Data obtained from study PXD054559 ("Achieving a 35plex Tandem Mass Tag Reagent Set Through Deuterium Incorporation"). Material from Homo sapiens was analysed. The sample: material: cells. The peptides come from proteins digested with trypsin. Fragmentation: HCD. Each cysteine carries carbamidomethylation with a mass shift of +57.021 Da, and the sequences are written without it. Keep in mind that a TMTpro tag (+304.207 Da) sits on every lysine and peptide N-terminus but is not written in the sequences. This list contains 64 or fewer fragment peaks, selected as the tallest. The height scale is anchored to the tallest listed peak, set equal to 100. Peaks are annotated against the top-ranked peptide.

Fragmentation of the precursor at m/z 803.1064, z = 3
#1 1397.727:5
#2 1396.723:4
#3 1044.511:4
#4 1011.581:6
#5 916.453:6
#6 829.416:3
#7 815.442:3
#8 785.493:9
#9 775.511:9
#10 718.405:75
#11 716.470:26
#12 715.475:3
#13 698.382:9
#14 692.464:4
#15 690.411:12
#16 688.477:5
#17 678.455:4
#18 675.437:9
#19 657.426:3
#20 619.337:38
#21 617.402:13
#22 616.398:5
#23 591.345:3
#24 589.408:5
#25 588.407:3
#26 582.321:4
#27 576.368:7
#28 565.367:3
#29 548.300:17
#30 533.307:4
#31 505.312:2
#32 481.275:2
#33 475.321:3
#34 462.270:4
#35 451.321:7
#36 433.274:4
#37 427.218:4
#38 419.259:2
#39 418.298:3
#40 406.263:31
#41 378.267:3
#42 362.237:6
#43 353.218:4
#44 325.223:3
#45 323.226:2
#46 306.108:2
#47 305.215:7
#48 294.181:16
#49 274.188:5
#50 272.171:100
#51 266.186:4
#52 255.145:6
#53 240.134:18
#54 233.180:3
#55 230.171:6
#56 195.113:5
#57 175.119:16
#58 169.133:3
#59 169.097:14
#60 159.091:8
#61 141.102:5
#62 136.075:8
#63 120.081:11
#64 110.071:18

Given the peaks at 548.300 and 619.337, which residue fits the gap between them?
A difference of 71.037 is observed; it matches alanine (A), residue mass 71.037.

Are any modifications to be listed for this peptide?
No modification to report.

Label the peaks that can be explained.
175.119 (y1 +R), 272.171 (y2 +P), 698.382 (y6), 829.416 (y7 +M), 916.453 (y8 +S), 1044.511 (y9 +Q), 1396.723 (y13), 433.274 (b1 +Q), 548.300 (b2 +D), 619.337 (b3 +A), 718.405 (b4 +V), 1011.581 (b7 +PPV), 255.145 (y2-NH3), 591.345 (a3), 690.411 (a4), 141.102 (int PA-CO), 169.097 (int PA), 195.113 (int PP), 240.134 (int PAA), 294.181 (int VPP), 353.218 (int PAAL), 427.218 (int PTLD), 462.270 (int PPVPA), 481.275 (int PAALQ), 533.307 (int PPVPAA), 305.215 (whole tag), 1397.727 (y13 isotope)

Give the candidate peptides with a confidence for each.
QDAVPPVPAALQSMPTLDPR
Est. probability: 99%